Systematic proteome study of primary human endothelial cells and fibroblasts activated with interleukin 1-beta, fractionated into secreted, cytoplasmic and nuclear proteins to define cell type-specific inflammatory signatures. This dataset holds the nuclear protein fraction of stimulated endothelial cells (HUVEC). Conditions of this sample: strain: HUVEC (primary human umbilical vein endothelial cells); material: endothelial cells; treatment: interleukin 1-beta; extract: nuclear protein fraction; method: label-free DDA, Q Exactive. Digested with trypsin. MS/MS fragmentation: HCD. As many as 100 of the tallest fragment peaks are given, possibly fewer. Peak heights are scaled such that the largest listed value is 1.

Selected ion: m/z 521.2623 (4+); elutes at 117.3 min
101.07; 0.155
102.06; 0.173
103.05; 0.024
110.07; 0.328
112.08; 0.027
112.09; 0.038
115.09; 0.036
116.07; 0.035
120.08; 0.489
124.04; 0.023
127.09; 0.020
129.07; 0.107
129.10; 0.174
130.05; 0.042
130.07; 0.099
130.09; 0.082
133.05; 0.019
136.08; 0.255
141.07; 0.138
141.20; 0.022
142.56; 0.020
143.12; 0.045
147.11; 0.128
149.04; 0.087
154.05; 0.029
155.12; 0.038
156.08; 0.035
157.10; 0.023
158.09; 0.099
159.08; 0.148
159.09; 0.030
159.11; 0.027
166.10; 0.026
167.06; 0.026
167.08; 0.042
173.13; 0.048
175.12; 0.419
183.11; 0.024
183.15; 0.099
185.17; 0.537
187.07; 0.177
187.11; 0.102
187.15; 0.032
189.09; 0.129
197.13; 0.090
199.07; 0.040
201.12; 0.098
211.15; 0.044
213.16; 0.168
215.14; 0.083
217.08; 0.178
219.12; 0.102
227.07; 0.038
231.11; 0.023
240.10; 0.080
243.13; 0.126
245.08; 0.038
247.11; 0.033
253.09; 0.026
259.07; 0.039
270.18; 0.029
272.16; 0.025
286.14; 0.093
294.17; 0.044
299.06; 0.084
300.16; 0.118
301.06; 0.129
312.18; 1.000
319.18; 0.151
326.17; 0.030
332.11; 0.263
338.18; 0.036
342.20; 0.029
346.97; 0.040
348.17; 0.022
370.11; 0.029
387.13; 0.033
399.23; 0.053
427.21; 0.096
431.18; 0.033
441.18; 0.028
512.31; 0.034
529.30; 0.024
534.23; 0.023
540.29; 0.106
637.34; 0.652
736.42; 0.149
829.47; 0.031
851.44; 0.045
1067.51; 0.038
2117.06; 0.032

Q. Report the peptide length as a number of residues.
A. The peptide has 18 residues.

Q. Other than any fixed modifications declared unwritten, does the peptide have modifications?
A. Yes, it is modified: oxidation on M8.

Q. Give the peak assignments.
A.
175.12 → y1+ +R
312.18 → y2+ +H
427.21 → y3+ +D
540.29 → y4+ +L
637.34 → y5+ +P
319.18 → y5++
736.42 → y6+ +V
851.44 → y7+ +D
1067.51 → y9+ +SE
213.16 → b2+ +IV
270.18 → b3+ +G
399.23 → b4+ +E
512.31 → b5+ +L
158.09 → y1-NH3+
294.17 → y2-H2O+
185.17 → a2+
129.10 → VG-CO internal
157.10 → VG internal
159.08 → GE-CO internal
159.11 → VS-CO internal
183.15 → PL-CO internal
187.07 → GE internal
187.11 → VS internal
189.09 → SE-CO internal
197.13 → VP internal
199.07 → SE-H2O internal
211.15 → PL internal
215.14 → EL-CO internal
217.08 → SE internal
219.12 → M(ox)V-CO internal
227.07 → ED-H2O internal
243.13 → EL internal
245.08 → ED internal
247.11 → M(ox)V internal
253.09 → DH internal
286.14 → VGE internal
300.16 → GEL internal
326.17 → PLD internal
332.11 → SED internal
431.18 → VSED internal
101.07 → imm Q
102.06 → imm E
110.07 → imm H
112.09 → imm R-NH3

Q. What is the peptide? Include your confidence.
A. IVGELEQM(ox)VSEDVPLDHR, probability 0.99

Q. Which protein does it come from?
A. Vigilin (HDLBP, Q00341), residues 1120 to 1137.

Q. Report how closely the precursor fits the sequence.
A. The calculated m/z equals 521.2598; accordingly, the error equals +4.9 ppm.